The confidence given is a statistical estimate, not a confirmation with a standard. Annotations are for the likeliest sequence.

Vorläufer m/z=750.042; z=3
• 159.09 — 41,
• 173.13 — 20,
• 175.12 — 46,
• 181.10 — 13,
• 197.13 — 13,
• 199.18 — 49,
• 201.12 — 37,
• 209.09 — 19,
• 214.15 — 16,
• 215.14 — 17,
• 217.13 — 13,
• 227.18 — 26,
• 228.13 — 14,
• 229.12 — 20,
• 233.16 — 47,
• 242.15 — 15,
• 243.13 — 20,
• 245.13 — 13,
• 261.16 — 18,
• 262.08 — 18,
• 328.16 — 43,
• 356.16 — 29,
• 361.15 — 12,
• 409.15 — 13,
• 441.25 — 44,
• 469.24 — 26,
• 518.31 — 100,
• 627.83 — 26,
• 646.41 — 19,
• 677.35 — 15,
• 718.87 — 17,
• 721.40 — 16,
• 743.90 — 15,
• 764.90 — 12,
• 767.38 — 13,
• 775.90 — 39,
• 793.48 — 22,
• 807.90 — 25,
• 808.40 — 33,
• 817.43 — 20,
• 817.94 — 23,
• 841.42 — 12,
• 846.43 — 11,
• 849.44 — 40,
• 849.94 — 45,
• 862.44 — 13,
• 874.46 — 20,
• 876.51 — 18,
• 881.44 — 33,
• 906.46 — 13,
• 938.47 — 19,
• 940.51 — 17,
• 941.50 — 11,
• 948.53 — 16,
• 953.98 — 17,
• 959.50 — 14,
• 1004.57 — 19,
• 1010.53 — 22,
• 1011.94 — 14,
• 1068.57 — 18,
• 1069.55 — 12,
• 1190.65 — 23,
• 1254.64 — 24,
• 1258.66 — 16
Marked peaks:
m/z 159.09: immonium W
m/z 175.12: y1
m/z 209.09: b2-H2O
m/z 356.16: b3-H2O
m/z 361.15: internal NM[Oxidation]V
m/z 409.15: internal FNM[Oxidation]
m/z 469.24: b4-H2O
m/z 518.31: y4
m/z 627.83: y9^2
m/z 646.41: y5
m/z 677.35: y10^2
m/z 775.90: y12-CH4SO^2
m/z 793.48: y6
m/z 807.90: y12^2
m/z 808.40: y12^2 iso1
m/z 849.44: y13-CH4SO^2
m/z 849.94: y13-CH4SO^2 iso1
m/z 876.51: y7-CH4SO
m/z 881.44: y13^2
m/z 940.51: y7
m/z 1068.57: y8
m/z 1190.65: y9-CH4SO
m/z 1254.64: y9
Call: EPFLFNM[Oxidation]VWQM[Oxidation]FKPFVR
Assignment confidence: 0.99
Lower-ranked matches: none in contention
Modified residues: oxidation on M7 and oxidation on M11; Monoisotopic mass: 2247.1009 Da; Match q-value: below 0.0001; Protein: CRAL-TRIO domain-containing protein (A0A7M7QIM4); Protein positions: 205-221; Taxon: Nasonia vitripennis; Observed mass: 2247.104 Da; Stretches of unproven order: E1-L4, N6-M7, P14-V16

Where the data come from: Material from Nasonia vitripennis was analysed. Cleavage enzyme: trypsin. Spectra from Q Exactive HF.